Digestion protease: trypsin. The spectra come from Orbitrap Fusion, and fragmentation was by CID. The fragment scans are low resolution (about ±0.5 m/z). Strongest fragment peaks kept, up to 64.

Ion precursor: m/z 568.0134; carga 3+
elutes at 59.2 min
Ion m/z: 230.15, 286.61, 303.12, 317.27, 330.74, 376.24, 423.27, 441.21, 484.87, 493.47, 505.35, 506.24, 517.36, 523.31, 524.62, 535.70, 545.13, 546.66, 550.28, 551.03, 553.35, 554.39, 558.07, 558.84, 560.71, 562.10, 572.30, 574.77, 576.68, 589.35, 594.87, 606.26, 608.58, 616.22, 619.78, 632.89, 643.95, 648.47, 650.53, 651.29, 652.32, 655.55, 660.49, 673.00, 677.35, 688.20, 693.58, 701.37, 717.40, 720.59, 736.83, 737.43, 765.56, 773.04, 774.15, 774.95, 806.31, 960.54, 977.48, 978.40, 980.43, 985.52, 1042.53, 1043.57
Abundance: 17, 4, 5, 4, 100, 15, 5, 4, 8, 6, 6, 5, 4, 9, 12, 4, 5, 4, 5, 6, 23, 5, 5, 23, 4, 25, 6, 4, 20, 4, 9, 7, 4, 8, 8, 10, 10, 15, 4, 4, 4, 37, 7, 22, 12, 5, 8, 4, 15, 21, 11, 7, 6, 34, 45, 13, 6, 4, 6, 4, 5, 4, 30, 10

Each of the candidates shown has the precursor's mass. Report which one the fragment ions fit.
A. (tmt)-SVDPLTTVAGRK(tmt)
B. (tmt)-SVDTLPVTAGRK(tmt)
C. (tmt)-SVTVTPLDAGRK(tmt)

C, (tmt)-SVTVTPLDAGRK(tmt).

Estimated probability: 99%
Peak annotations: 317.27 b1 | 330.74 y4++ | 376.24 y1 | 493.47 y7++ | 517.36 b3 | 562.10 parent-H2O+++ | 572.30 y3-NH3 | 589.35 y3 | 616.22 b4 | 643.95 y10++ | 660.49 y4 | 693.58 y11++ | 717.40 b5 | 985.52 y7 | 1042.53 b8 | 1043.57 b8 isotope